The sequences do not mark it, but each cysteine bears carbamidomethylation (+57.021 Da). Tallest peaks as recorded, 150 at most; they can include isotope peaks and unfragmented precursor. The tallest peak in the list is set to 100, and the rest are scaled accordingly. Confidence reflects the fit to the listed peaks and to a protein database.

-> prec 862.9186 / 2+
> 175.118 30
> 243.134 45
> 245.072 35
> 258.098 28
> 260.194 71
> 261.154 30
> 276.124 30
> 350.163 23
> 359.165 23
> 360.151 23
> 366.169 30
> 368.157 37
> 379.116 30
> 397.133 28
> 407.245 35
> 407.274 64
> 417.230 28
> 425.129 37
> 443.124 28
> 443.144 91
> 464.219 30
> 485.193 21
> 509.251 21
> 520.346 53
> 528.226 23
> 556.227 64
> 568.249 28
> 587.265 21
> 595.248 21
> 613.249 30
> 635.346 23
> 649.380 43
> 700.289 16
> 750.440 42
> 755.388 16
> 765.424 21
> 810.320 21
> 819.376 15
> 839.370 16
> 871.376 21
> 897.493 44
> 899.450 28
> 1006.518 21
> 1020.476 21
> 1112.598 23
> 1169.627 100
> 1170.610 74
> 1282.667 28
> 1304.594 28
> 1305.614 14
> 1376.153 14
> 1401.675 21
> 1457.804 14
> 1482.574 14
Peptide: (-17.03)-QSEDLGSQFTEIFIK
Est. probability: 99%
Mods: cyclisation to pyroglutamate on the N-terminus
Mass error: -4.5 ppm
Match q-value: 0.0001
Protein's organism: Homo sapiens
Measured neutral mass: 1723.823 Da
Residues the ladder does not order: Q1-D4, I12-F13, I14-K15
Fragment assignments: 260.19 -> y2, 425.13 -> b4-18, 443.14 -> b4, 520.35 -> y4, 528.23 -> a5, 556.23 -> b5, 613.25 -> b6, 649.38 -> y5, 700.29 -> b7, 750.44 -> y6, 755.39 -> y13-17^2, 810.32 -> b8-18, 897.49 -> y7, 1112.60 -> y9, 1169.63 -> y10

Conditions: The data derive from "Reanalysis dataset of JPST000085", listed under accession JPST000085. The sample is from Homo sapiens. iPSC (585A1) protein digest analysed without prefractionation on a 2-m monolithic silica C18 capillary column, TripleTOF 5600; searched with ProteinPilot, X!Tandem and Comet against UniProt/Swiss-Prot human, 1% FDR. Experimental condition: strain: 585A1 induced pluripotent stem cell line; material: cells. The enzyme used for digestion was trypsin. Instrument: TripleTOF 5600.